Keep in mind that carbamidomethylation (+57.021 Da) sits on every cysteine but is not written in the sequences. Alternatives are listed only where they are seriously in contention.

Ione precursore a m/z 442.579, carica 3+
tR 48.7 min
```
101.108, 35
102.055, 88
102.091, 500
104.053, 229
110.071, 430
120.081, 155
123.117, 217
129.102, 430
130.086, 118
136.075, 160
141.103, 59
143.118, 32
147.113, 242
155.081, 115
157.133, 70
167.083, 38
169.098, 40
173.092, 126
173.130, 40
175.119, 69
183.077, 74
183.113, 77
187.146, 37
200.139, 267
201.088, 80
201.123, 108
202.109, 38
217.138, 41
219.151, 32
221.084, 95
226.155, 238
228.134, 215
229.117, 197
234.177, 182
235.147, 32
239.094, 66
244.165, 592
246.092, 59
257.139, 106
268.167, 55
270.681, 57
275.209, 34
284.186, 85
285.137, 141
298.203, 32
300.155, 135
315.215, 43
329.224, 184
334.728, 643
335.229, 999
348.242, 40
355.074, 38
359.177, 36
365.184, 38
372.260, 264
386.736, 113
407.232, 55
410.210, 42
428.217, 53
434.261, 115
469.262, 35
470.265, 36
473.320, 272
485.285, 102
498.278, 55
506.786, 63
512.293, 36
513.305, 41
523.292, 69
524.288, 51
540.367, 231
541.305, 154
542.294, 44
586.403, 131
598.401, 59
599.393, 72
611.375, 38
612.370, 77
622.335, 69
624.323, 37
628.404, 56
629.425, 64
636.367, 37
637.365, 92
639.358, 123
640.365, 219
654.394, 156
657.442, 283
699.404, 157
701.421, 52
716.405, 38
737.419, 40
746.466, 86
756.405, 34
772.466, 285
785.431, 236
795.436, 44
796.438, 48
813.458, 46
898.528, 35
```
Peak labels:
147.113,y1
275.209,y2
372.260,y3
270.681,y5^2
654.394,y6
785.431,y7
898.528,y8
506.786,y9^2
201.088,b2
428.217,b4
541.305,b5
129.102,y1-H2O
130.086,y1-NH3
637.365,y6-NH3
498.278,y9-NH3^2
183.077,b2-H2O
410.210,b4-H2O
523.292,b5-H2O
102.055,a1
173.092,a2
513.305,a5
101.108,Imm-K
104.053,Imm-M
Possible peptides: {"EAINIMNPAPKK": "99%"}
Mods: none; Share of listed intensity explained: 22%; Measured neutral mass: 1324.715 Da; Order not fixed by the main ion series: E1-A2, P8-A9

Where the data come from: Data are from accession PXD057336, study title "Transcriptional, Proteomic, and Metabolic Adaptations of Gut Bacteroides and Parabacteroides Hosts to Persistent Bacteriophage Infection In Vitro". The protease here was trypsin. Measured on Orbitrap Exploris 480 (HCD).